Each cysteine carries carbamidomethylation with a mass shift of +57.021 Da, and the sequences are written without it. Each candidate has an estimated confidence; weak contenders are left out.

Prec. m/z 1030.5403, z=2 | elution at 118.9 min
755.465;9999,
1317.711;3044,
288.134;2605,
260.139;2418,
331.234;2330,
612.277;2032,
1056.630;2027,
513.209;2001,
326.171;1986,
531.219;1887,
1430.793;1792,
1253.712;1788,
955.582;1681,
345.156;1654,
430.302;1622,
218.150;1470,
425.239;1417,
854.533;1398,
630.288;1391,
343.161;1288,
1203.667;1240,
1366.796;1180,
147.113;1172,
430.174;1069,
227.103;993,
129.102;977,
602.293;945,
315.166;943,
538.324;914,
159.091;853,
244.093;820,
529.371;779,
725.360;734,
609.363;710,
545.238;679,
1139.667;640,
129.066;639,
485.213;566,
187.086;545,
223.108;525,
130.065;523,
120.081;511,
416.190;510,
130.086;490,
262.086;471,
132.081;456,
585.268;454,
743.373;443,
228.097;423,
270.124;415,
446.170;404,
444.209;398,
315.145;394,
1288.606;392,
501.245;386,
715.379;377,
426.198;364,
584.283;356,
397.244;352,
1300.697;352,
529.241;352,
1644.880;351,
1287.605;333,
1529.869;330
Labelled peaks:
147.113  y1 +K
218.150  y2 +A
331.234  y3 +L
430.302  y4 +V
529.371  y5 +V
755.465  y7 +PE
854.533  y8 +V
955.582  y9 +T
1056.630  y10 +T
1203.667  y11 +M[Oxidation]
1317.711  y12 +N
1430.793  y13 +I
1529.869  y14 +V
1644.880  y15 +D
288.134  b2 +TW
345.156  b3 +G
416.190  b4 +A
531.219  b5 +D
630.288  b6 +V
743.373  b7 +I
129.102  y1-H2O
130.086  y1-NH3
1139.667  y11-CH4SO
1253.712  y12-CH4SO
1366.796  y13-CH4SO
270.124  b2-H2O
513.209  b5-H2O
612.277  b6-H2O
725.360  b7-H2O
1287.605  b12-H2O
260.139  a2
602.293  a6
715.379  a7
129.066  int. GA
227.103  int. PE
244.093  int. GAD
262.086  int. NM[Oxidation]
315.145  int. WGA
326.171  int. VPE
343.161  int. GADV
425.239  int. VPEV
430.174  int. WGAD
538.324  int. PEVVL
609.363  int. PEVVLA
159.091  immonium W
1288.606  b12-H2O 13C
Sequence: TWGADVINM[Oxidation]TTVPEVVLAK [99%]
Modifications: oxidation on M9 | Formula: C92H150N22O29S | Precursor error: +0.0 ppm | Intensity explained: 88% | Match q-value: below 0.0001 | Taxon: Homo sapiens

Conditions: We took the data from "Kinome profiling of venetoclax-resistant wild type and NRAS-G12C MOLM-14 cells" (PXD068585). Species sampled: Homo sapiens. Recorded for this sample: strain: MOLM-14; material: cells; genotype: NRAS G12C; extract: multiplexed kinase inhibitor bead enrichment. Enzyme used for proteolysis: trypsin. Measured on Q Exactive HF (HCD).